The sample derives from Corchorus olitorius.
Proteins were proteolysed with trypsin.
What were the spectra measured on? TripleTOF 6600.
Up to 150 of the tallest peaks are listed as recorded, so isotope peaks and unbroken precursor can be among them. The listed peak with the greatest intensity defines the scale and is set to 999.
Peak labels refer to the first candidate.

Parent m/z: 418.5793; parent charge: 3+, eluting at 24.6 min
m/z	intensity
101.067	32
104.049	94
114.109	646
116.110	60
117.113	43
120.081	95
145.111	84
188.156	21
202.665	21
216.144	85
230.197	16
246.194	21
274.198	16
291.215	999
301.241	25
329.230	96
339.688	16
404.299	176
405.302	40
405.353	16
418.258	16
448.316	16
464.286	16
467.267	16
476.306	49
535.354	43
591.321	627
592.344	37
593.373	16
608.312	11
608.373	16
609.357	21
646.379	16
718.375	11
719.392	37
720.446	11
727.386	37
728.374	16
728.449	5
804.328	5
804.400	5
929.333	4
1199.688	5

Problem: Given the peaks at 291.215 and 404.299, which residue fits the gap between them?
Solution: Peak-to-peak difference 113.084; matches leucine or isoleucine (L/I), residue mass 113.084.

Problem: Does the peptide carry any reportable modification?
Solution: Yes, it bears an iTRAQ 4-plex tag on the N-terminus and an iTRAQ 4-plex tag on K8.

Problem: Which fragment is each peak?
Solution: 114.109 tag reporter, 116.110 tag reporter, 117.113 tag reporter, 120.081 F immonium, 216.144 b1, 291.215 y1, 301.241 a2, 329.230 b2, 404.299 y2, 405.302 y2 isotope, 476.306 b3, 591.321 b4, 646.379 y4-NH3, 719.392 b5

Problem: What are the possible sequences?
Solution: [iTRAQ4plex]-ALFDQMLK[iTRAQ4plex] 0.99